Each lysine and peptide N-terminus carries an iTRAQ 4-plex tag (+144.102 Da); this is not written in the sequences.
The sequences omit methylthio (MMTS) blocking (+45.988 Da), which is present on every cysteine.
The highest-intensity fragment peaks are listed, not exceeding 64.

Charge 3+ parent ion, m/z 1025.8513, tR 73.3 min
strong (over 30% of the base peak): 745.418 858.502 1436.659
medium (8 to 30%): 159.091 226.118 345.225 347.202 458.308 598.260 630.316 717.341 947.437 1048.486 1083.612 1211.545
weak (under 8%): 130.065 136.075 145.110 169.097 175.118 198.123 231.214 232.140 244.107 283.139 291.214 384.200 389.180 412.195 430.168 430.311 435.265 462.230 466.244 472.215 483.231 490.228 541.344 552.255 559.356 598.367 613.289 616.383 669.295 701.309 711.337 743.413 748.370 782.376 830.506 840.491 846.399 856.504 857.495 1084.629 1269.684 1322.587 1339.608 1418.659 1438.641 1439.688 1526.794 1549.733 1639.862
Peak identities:
136.075 → immonium Y
145.110 → whole tag
159.091 → immonium W
169.097 → int(PA)
175.118 → y1
198.123 → int(PQ-CO)
226.118 → int(PQ)
232.140 → b1
244.107 → int(GW)
345.225 → b2
347.202 → y3
389.180 → int(PQY)
412.195 → int(PAGW)
430.168 → int(GWAD)
430.311 → a3
458.308 → b3
462.230 → y4
483.231 → int(PAGWA)
490.228 → int(PQYT)
541.344 → b4-H2O
559.356 → b4
598.260 → int(PAGWAD)
598.367 → b5-H2O
613.289 → y6-NH3
616.383 → b5
630.316 → y6
717.341 → y7
745.418 → b6
830.506 → a7
840.491 → b7-H2O
846.399 → y8
858.502 → b7
947.437 → y9
1048.486 → y10
1083.612 → b10
1211.545 → y11
1269.684 → b11
1322.587 → y12-NH3
1339.608 → y12
1418.659 → y13-H2O
1436.659 → y13
1526.794 → b14
1549.733 → y14
1639.862 → b15
Candidate: SIITGELPAGWADALPQYTTESPADATR
Est. probability: 99%
Mods: only the fixed ones | Calculated monoisotopic mass: 3074.5318 Da | Precursor mass error: +0.1 ppm | Intensity explained: 88% | Bond coverage: 21 of 27 | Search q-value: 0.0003 | Neutral mass: 3074.532 Da

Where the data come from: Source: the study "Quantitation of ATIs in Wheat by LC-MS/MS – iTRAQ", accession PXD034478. Species listed for the study: Triticum aestivum and Triticum turgidum subsp. durum. For digestion, trypsin was used. Data were collected on Q Exactive HF.